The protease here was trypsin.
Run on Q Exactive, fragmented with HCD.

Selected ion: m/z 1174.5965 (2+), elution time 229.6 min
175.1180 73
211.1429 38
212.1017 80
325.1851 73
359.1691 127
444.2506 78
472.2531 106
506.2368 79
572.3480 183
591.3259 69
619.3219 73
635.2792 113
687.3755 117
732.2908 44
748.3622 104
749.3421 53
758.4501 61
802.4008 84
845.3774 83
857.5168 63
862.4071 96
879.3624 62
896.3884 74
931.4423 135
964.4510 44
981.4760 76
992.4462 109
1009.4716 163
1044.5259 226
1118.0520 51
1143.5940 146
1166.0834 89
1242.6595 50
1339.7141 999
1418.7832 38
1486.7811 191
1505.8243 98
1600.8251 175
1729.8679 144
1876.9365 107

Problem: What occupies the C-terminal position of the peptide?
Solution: R = arginine.

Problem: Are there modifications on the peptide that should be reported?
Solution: Reportable modification: yes; deamidation on Q13.

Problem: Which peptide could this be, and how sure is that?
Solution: LPNFFENFPVVLQ(+0.98)DDQGIVR
Reliability: 99%

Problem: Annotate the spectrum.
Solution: 175.1180 (y1), 572.3480 (y5), 687.3755 (y6), 802.4008 (y7), 931.4423 (y8), 1044.5259 (y9), 1143.5940 (y10), 1242.6595 (y11), 1339.7141 (y12), 1486.7811 (y13), 1600.8251 (y14), 1729.8679 (y15), 1876.9365 (y16), 1118.0520 (y19^2+), 211.1429 (b2), 325.1851 (b3), 472.2531 (b4), 619.3219 (b5), 748.3622 (b6), 862.4071 (b7), 1009.4716 (b8), 845.3774 (b7-NH3), 992.4462 (b8-NH3), 591.3259 (a5), 981.4760 (a8), 1166.0834 (parent-NH3^2+), 212.1017 (internal PN), 359.1691 (internal PNF), 506.2368 (internal PNFF), 635.2792 (internal PNFFE)